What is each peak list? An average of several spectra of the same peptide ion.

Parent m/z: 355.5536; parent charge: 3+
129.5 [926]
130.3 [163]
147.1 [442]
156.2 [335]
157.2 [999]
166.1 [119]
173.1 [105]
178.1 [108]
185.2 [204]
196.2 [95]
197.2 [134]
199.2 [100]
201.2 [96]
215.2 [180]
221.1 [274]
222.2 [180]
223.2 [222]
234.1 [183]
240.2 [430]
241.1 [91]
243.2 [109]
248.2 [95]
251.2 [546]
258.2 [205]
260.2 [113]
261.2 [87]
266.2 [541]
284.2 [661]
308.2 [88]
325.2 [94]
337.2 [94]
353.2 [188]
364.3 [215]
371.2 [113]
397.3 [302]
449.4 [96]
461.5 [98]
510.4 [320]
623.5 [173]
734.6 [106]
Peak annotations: 147.1 -> y1; 157.2 -> a2; 185.2 -> b2; 199.2 -> y3^2; 251.2 -> y6^3; 266.2 -> y2-18; 284.2 -> y2; 397.3 -> y3; 510.4 -> y4; 623.5 -> y5
Hits:
- ALEQILLHK [99%]
Modified residues: none
Formula: C49H85N13O13
Monoisotopic mass: 1063.6390 Da
Intensity explained: 45%
Bonds covered: 7 of 8
Order not fixed by the main ion series: A1-L2

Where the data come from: Species: Zea mays. Fragmentation | HCD. Low-resolution MS/MS; allow 0.5 m/z on fragment masses.